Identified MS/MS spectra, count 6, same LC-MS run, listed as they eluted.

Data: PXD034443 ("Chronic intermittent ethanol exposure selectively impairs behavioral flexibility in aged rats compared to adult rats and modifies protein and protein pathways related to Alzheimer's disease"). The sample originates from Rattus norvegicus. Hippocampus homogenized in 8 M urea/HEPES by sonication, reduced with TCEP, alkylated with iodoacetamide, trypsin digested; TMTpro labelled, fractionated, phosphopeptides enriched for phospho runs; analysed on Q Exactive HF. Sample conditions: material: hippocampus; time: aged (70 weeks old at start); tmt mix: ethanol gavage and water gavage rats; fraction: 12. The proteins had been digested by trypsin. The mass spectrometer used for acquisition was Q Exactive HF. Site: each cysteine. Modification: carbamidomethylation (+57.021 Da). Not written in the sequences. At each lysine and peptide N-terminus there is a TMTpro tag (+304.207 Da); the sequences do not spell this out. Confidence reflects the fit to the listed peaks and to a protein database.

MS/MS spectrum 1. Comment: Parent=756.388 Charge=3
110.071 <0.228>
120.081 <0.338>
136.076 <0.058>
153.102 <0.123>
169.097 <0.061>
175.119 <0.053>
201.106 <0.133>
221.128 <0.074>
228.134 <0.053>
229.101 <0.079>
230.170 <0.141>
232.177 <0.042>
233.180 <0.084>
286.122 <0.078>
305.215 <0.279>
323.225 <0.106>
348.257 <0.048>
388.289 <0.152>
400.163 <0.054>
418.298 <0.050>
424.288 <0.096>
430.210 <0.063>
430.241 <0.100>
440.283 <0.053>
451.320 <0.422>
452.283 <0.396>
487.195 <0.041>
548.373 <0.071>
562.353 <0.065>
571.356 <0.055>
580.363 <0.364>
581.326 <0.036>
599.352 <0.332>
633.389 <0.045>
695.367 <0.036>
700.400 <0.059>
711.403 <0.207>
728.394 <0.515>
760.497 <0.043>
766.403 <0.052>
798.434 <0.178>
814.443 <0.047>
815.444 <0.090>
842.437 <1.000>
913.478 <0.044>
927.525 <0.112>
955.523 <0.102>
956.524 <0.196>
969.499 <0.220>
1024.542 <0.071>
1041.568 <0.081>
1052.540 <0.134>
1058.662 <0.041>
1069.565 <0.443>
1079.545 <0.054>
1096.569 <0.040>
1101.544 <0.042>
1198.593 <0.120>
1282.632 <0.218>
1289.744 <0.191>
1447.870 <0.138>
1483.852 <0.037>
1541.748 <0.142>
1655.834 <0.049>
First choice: FFENLNPMGNSMEK at M+1
Confidence: secure, 99%
Formula: C88[13C]14H158N20[15N]4O29S2
Explained intensity: 68%
Cleavages seen: 11 of 13
Source protein: Son of sevenless homolog 1 (Drosophila) (Sos1, A6H9Q3)
Location: 990-1003
Organism: Rattus norvegicus
Stretches of unproven order: P7-M8, G9-N10
Peak identities: 120.081 [F immonium], 201.106 [internal PM-CO], 228.134 [internal NL], 229.101 [internal PM], 286.122 [internal PMG], 305.215 [intact tag], 400.163 [internal NPMG], 424.288 [a1], 451.320 [y1], 452.283 [b1], 487.195 [internal PMGNS], 562.353 [y2-H2O], 571.356 [a2], 580.363 [y2], 599.352 [b2], 700.400 [a3], 711.403 [y3], 728.394 [b3], 798.434 [y4], 814.443 [a4], 815.444 [a4 iso1], 842.437 [b4], 927.525 [a5], 955.523 [b5], 956.524 [b5 iso1], 969.499 [y6], 1041.568 [a6], 1052.540 [b6-NH3], 1069.565 [b6]

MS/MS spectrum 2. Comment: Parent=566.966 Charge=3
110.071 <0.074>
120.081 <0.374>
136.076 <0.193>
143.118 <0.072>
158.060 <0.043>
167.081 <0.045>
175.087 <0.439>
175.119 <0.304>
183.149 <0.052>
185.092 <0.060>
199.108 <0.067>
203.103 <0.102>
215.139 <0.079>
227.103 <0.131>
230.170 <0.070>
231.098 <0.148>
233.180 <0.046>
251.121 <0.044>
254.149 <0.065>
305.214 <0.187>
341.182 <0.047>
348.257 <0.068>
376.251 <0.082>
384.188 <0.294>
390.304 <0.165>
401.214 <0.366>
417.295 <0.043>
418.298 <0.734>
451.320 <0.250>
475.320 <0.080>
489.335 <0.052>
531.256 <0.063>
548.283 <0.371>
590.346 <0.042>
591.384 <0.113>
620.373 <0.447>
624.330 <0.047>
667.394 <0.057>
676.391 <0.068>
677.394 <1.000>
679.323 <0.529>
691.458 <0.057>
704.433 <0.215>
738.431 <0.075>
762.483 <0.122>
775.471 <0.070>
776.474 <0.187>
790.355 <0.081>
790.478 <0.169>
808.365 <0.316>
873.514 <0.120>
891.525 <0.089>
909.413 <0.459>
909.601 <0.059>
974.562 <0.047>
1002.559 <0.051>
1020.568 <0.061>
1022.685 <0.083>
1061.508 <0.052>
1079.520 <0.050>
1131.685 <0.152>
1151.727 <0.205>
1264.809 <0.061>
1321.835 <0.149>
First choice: LW(+15.99)GLTEMFPER
Confidence: probable, 90%
Formula: C72[13C]7H120N16[15N]2O21S
Explained intensity: 66%
Cleavages seen: 9 of 10
Source protein: Mitochondrial import receptor subunit TOM22 homolog (Tomm22, Q75Q41)
Location: 48-58
Organism: Rattus norvegicus
Stretches of unproven order: P9-E10
Peak identities: 120.081 [F immonium], 175.119 [y1], 199.108 [internal PE-CO], 203.103 [internal TE-CO], 215.139 [internal LT], 227.103 [internal PE], 231.098 [internal TE], 305.214 [intact tag], 384.188 [y3-NH3], 390.304 [a1], 401.214 [y3], 418.298 [b1], 531.256 [y4-NH3], 548.283 [y4], 620.373 [b2], 677.394 [b3], 679.323 [y5], 762.483 [a4], 790.355 [y6-H2O], 790.478 [b4], 808.365 [y6], 873.514 [b5-H2O], 891.525 [b5], 909.413 [y7], 1002.559 [b6-H2O], 1020.568 [b6], 1061.508 [y9-H2O], 1079.520 [y9]

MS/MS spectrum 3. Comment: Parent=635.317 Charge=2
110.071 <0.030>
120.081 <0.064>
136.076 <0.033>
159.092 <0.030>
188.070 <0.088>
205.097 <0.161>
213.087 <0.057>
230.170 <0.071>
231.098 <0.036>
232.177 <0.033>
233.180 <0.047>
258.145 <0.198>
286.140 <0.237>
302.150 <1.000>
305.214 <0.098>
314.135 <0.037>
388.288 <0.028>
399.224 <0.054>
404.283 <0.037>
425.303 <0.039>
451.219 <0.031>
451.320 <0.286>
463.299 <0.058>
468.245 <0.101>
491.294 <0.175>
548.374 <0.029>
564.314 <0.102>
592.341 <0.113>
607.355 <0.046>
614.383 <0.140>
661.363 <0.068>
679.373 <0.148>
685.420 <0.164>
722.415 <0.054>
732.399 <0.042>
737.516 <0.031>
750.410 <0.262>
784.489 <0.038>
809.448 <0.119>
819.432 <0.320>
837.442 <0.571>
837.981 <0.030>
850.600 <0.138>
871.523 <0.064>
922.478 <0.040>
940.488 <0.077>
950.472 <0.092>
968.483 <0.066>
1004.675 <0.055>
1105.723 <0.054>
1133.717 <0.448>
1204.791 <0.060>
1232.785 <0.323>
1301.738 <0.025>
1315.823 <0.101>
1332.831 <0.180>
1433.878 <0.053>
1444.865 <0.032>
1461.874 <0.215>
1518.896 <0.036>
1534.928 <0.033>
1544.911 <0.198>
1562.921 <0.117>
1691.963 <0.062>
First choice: WTSASMPW
Confidence: secure, 99%
Formula: C53[13C]7H85N11[15N]2O15S
Explained intensity: 44%
Cleavages seen: 7 of 7
Source protein: Isoaspartyl peptidase/L-asparaginase (Asrgl1, Q8VI04)
Location: 301-308
Organism: Rattus norvegicus
Stretches of unproven order: none
Peak identities: 159.092 [W immonium], 205.097 [y1], 302.150 [y2], 305.214 [intact tag], 463.299 [a1], 491.294 [b1], 592.341 [b2], 661.363 [b3-H2O], 679.373 [b3], 722.415 [a4], 732.399 [b4-H2O], 750.410 [b4], 809.448 [a5], 819.432 [b5-H2O], 837.442 [b5], 940.488 [a6], 950.472 [b6-H2O], 968.483 [b6]

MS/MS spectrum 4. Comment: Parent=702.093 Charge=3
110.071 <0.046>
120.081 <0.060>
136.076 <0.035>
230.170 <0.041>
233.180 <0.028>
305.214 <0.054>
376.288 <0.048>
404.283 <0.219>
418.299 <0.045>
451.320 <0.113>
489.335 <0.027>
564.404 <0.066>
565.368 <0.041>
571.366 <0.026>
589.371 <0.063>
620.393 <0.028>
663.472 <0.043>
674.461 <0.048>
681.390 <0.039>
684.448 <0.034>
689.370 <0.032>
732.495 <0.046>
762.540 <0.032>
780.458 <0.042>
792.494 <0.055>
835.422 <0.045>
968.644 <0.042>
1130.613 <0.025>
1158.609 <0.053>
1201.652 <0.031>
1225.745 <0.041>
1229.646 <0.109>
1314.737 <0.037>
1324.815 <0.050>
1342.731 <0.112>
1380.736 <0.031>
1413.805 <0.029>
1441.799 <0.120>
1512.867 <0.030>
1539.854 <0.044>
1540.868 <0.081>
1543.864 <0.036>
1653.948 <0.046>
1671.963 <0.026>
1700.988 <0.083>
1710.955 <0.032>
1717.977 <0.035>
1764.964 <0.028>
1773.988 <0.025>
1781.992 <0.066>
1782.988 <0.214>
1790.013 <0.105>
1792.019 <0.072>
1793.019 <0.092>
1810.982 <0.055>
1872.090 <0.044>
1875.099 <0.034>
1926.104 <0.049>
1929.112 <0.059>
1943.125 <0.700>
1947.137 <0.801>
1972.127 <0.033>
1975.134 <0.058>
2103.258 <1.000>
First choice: VNYVVQEAIVVIK with a sodium ion in place of a proton (+21.982 Da) (unlocalised)
Confidence: probable, 90%
Source protein: AP-1 complex subunit beta-1 (Ap1b1, P52303)
Location: 403-415
Organism: Rattus norvegicus
Peak identities: 136.076 [Y immonium], 305.214 [intact tag], 376.288 [a1], 404.283 [b1], 451.320 [y1], 564.404 [y2], 663.472 [y3], 681.390 [b3], 762.540 [y4], 780.458 [b4], 1130.613 [a7], 1158.609 [b7], 1201.652 [a8], 1225.745 [y8], 1229.646 [b8], 1314.737 [a9], 1324.815 [y9], 1342.731 [b9], 1413.805 [a10], 1441.799 [b10], 1512.867 [a11], 1540.868 [b11], 1653.948 [b12], 1700.988 [y12]

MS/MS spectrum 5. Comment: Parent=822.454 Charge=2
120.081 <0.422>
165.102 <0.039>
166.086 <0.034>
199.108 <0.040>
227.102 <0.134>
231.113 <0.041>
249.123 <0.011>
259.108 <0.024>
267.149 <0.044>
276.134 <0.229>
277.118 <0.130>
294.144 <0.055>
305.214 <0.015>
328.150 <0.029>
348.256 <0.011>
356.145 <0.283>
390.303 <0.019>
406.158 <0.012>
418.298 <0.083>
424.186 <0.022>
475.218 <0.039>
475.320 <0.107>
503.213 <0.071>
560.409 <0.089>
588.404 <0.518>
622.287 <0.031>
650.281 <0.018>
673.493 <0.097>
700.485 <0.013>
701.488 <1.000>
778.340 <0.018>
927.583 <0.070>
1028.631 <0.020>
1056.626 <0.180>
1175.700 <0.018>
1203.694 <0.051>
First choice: LGLIPEEFFQF
Confidence: secure, 99%
Formula: C75[13C]7H119N13[15N]2O20
Explained intensity: 93%
Cleavages seen: 9 of 10
Source protein: ATP synthase peripheral stalk subunit b, mitochondrial (Atp5pb, P19511)
Location: 56-66
Organism: Rattus norvegicus
Stretches of unproven order: P5-E6
Peak identities: 120.081 [F immonium], 166.086 [y1], 199.108 [internal PE-CO], 227.102 [internal PE], 276.134 [y2-H2O], 277.118 [y2-NH3], 294.144 [y2], 305.214 [intact tag], 356.145 [internal PEE], 390.303 [a1], 406.158 [internal EEF], 418.298 [b1], 424.186 [y3-NH3], 475.320 [b2], 503.213 [internal PEEF], 560.409 [a3], 588.404 [b3], 650.281 [internal PEEFF], 673.493 [a4], 701.488 [b4], 778.340 [internal PEEFFQ], 927.583 [b6], 1028.631 [a7], 1056.626 [b7], 1175.700 [a8], 1203.694 [b8]

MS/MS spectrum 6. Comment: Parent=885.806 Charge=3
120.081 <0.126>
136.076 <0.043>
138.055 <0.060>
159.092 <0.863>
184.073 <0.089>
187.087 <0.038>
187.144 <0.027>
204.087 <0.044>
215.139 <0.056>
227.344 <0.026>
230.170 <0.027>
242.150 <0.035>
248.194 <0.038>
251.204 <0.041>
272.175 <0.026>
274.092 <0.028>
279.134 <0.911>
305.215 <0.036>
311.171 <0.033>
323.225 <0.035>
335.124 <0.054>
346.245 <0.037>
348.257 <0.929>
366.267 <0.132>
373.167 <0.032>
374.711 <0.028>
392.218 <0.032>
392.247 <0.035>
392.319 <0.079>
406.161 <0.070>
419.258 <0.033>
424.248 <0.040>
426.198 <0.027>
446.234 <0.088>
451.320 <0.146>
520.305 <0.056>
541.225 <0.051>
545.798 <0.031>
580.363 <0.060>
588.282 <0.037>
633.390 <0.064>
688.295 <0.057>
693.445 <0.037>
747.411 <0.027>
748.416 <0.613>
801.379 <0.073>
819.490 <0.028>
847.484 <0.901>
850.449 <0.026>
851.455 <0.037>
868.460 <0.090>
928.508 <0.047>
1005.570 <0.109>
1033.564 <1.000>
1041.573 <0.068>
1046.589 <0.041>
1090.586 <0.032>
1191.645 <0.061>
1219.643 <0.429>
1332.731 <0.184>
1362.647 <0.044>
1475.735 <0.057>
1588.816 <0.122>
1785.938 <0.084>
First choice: NTIDVWWLFDDGGLTLLIPY
Confidence: secure, 99%
Formula: C122[13C]7H188N24[15N]2O34
Explained intensity: 64%
Cleavages seen: 10 of 19
Stretches of unproven order: F9-L17, P19-Y20
Peak identities: 120.081 [F immonium], 136.076 [Y immonium], 159.092 [W immonium], 187.144 [internal TI-CO], 215.139 [internal TI], 279.134 [y2], 305.215 [intact tag], 373.167 [internal WW], 392.218 [y3], 419.258 [b1], 520.305 [b2], 633.390 [b3], 748.416 [b4], 819.490 [a5], 847.484 [b5], 1005.570 [a6], 1033.564 [b6], 1191.645 [a7], 1219.643 [b7], 1332.731 [b8]